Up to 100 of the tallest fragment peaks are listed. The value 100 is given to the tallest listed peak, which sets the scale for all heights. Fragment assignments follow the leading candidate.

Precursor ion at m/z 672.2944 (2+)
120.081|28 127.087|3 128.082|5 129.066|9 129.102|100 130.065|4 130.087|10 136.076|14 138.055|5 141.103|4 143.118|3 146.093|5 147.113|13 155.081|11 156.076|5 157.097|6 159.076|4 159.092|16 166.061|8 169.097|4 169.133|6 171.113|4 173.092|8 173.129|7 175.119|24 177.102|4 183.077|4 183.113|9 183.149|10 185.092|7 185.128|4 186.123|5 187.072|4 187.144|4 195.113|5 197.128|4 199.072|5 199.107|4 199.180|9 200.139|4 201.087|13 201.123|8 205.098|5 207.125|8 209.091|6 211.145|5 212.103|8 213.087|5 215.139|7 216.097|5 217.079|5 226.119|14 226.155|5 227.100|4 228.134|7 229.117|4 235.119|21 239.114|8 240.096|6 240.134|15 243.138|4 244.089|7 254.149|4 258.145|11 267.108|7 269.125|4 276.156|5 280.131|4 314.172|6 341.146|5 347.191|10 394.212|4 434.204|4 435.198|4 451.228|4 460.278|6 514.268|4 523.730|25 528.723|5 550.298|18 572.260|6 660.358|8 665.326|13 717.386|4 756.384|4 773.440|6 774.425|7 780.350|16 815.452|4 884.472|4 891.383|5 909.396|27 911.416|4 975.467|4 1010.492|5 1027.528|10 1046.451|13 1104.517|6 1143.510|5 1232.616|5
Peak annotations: Imm-F = 120.081, a2 = 173.092, y1 = 175.119, b2-H2O = 183.077, b2 = 201.087, b3-H2O = 280.131, y3-NH3 = 434.204, b4 = 435.198, y3 = 451.228, y8++ = 523.730, y4 = 550.298, y9++ = 572.260, y5 = 665.326, y6 = 780.350, y7-H2O = 891.383, y7 = 909.396, y8 = 1046.451, y9 = 1143.510
Rank 1: [Acetyl]-ASPHEDDVFER, 0.99
Mods: acetylation on the N-terminus
Chemical formula: C57H82N16O22
Monoisotopic mass: 1342.5790 Da
Error: -3.5 ppm
Share of listed intensity explained: 26%
Cleavages seen: 8 of 10
From protein: Bacterial surface antigen (D15) domain-containing protein (AA0117_g1450, A0A177E022)
Location: 2-12
Measured neutral mass: 1342.574 Da

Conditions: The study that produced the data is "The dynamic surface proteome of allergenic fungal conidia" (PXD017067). Recorded for this sample: organism: Alternaria alternata; material: resting conidia. Protease used: trypsin. Instrument for these spectra: Q Exactive.